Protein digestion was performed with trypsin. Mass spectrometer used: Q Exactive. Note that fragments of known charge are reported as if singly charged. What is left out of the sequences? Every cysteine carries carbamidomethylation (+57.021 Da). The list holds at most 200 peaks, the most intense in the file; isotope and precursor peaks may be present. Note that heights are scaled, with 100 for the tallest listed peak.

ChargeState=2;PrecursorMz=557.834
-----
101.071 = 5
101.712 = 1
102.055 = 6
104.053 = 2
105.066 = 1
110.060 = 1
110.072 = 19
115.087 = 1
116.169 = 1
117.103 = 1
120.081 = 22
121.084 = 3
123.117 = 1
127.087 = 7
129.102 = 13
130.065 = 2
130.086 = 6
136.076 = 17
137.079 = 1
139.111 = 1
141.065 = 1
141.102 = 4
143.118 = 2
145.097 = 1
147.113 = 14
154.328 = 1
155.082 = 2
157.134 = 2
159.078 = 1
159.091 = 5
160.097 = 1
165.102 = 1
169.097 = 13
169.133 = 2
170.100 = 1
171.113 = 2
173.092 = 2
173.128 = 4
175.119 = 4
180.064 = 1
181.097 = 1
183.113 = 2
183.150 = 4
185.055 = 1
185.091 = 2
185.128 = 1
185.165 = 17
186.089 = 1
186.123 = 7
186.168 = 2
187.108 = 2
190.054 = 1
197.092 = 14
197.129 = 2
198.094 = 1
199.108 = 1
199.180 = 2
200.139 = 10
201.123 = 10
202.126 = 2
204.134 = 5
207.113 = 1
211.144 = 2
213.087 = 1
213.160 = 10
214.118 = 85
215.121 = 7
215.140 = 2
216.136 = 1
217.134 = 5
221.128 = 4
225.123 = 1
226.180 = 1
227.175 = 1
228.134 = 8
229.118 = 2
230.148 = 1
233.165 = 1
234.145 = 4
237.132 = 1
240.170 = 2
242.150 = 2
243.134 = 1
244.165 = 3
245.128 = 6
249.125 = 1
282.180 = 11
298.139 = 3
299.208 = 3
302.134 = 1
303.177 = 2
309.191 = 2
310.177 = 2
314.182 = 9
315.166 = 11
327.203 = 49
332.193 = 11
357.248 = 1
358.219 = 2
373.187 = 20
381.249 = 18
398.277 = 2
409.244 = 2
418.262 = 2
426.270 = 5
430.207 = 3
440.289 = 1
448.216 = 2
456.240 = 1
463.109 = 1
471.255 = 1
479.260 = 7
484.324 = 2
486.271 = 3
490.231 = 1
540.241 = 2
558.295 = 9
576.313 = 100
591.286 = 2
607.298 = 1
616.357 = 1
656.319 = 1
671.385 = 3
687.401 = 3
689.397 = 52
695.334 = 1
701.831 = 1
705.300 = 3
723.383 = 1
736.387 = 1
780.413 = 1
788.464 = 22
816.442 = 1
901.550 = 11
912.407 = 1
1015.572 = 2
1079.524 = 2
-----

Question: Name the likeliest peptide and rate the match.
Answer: VNLVIPFQGK
Assignment confidence: 99%

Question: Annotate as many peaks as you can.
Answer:
| m/z | ion |
|---|---|
| 101.071 | immonium Q |
| 120.081 | immonium F |
| 121.084 | immonium F M+1 |
| 129.102 | y1-H2O+ |
| 130.086 | y1-NH3+ |
| 147.113 | y1+ |
| 183.150 | internal-IP-CO |
| 185.165 | internal-LV-CO |
| 186.089 | internal-QG |
| 186.123 | a2+ |
| 186.168 | internal-LV-CO M+1 |
| 187.108 | y2-NH3+ |
| 197.092 | b2-NH3+ |
| 198.094 | b2-NH3+ M+1 |
| 200.139 | internal-NL-CO |
| 204.134 | y2+ |
| 211.144 | internal-IP |
| 213.160 | internal-LV |
| 214.118 | b2+ |
| 215.121 | b2+ M+1 |
| 217.134 | internal-PF-CO |
| 228.134 | internal-NL |
| 245.128 | internal-PF |
| 299.208 | a3+ |
| 309.191 | b3-H2O+ |
| 310.177 | b3-NH3+ |
| 314.182 | y3-H2O+ |
| 315.166 | y3-NH3+ |
| 327.203 | b3+ |
| 332.193 | y3+ |
| 373.187 | internal-PFQ |
| 398.277 | a4+ |
| 409.244 | b4-NH3+ |
| 426.270 | b4+ |
| 430.207 | internal-PFQG |
| 440.289 | internal-NLVI |
| 479.260 | y4+ |
| 486.271 | internal-IPFQ |
| 576.313 | y5+ |
| 689.397 | y6+ |
| 788.464 | y7+ |
| 901.550 | y8+ |

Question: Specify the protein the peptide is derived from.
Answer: Myosin binding protein Ca isoform X1 (mybpc2a, A0A0R4IGP9), residues 841 to 850.

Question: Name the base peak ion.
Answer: m/z 576.313 is y5+: the last 5 residues (PFQGK), charge 1+.

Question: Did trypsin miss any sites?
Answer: Zero.